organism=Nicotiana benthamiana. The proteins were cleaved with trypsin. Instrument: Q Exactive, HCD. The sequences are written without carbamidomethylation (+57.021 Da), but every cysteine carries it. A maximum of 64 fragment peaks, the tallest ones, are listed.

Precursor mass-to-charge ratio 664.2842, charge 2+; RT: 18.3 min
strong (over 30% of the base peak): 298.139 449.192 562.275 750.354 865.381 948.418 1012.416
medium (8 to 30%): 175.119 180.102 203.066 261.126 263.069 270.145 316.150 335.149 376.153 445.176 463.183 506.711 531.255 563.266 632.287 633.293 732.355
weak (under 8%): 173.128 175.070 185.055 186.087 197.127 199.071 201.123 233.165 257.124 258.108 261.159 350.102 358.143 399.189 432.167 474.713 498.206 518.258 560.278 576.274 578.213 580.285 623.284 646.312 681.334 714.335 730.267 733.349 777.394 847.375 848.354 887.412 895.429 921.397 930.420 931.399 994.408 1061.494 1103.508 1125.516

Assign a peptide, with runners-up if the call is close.
DSIM(+15.99)DSTINCR
Assignment confidence: firm

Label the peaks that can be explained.
175.119  y1
335.149  y2
449.192  y3
562.275  y4
750.354  y6
865.381  y7
1012.416  y8
506.711  y8²⁺
203.066  b2
316.150  b3
463.183  b4
578.213  b5
432.167  y3-NH3
847.375  y7-H2O
848.354  y7-NH3
948.418  y8-CH4SO
994.408  y8-H2O
474.713  y8-CH4SO²⁺
185.055  b2-H2O
298.139  b3-H2O
399.189  b4-CH4SO
445.176  b4-H2O
175.070  a2
632.287  p-CH4SO²⁺
173.128  internal SI-CO
201.123  internal SI
261.126  internal IM(+15.99)
263.069  internal M(+15.99)D
350.102  internal M(+15.99)DS
376.153  internal IM(+15.99)D

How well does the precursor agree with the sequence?
Calc. m/z 664.2845, error -0.4 ppm.

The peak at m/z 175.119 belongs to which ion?
The peak at m/z 175.119 is the ion y1, which here means the last residue (R), charge 1+.

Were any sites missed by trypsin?
No missed cleavages.